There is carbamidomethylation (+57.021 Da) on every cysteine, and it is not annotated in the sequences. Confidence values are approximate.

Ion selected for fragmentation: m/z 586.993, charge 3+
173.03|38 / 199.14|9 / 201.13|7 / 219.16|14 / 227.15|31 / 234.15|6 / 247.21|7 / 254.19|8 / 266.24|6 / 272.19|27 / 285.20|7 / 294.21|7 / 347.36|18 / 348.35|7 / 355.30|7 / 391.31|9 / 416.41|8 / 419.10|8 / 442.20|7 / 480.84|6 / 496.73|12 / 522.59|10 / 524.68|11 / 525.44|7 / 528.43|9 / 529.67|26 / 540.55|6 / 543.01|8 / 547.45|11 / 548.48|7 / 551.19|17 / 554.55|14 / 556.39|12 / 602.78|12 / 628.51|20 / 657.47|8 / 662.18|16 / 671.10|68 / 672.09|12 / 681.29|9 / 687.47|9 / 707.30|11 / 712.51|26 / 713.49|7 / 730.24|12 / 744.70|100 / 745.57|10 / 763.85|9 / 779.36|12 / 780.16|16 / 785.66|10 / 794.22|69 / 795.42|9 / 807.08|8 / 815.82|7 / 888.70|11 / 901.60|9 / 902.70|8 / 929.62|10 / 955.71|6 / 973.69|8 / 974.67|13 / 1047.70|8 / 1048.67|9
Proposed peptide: TAVFHRPGAFKAELSK
Estimated confidence: near certain, 99%
PTMs: none
Elemental formula: C81H127N23O21
Theoretical neutral mass: 1757.9577 Da
Backbone bonds with an ion: 10 of 15
Precursor neutral mass: 1757.957 Da
Residues whose order the peaks leave open: T1-A2, P7-F10, A12-E13
Peak labels:
173.03|38 = b2 / 199.14|9 = ? / 201.13|7 = ? / 219.16|14 = ? / 227.15|31 = ? / 234.15|6 = y2 / 247.21|7 = ? / 254.19|8 = b3-H2O / 266.24|6 = ? / 272.19|27 = b3 / 285.20|7 = ? / 294.21|7 = ? / 347.36|18 = y3 / 348.35|7 = ? / 355.30|7 = ? / 391.31|9 = a4 / 416.41|8 = ? / 419.10|8 = ? / 442.20|7 = ? / 480.84|6 = ? / 496.73|12 = y13^3 / 522.59|10 = ? / 524.68|11 = y10^2 / 525.44|7 = ? / 528.43|9 = a5 / 529.67|26 = ? / 540.55|6 = ? / 543.01|8 = b10^2 / 547.45|11 = y5 / 548.48|7 = ? / 551.19|17 = ? / 554.55|14 = ? / 556.39|12 = b5 / 602.78|12 = y11^2 / 628.51|20 = ? / 657.47|8 = y6-H2O / 662.18|16 = ? / 671.10|68 = y12^2 / 672.09|12 = ? / 681.29|9 = ? / 687.47|9 = ? / 707.30|11 = b13^2 / 712.51|26 = b6 / 713.49|7 = b6 13C / 730.24|12 = ? / 744.70|100 = y13^2 / 745.57|10 = ? / 763.85|9 = b14^2 / 779.36|12 = ? / 780.16|16 = ? / 785.66|10 = ? / 794.22|69 = y14^2 / 795.42|9 = ? / 807.08|8 = b15^2 / 815.82|7 = ? / 888.70|11 = ? / 901.60|9 = ? / 902.70|8 = ? / 929.62|10 = ? / 955.71|6 = ? / 973.69|8 = ? / 974.67|13 = ? / 1047.70|8 = y10 / 1048.67|9 = ?

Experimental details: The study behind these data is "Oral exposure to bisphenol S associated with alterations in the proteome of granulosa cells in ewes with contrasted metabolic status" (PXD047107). Taxon: Ovis aries. The study examines how chronic oral bisphenol S exposure (0 or 50 µg/kg/day) affects the granulosa cell proteome of ewes on restricted or well-fed diets, in a 2x2 design with 4 pooled biological replicates per group. Sample details: strain: Ile-de-France; material: granulosa cells from preovulatory follicles; fraction: gel band 4. Proteolysis was carried out with trypsin. The instrument used was LTQ Orbitrap Velos. Fragments were measured at unit resolution, so match them within 0.5 m/z.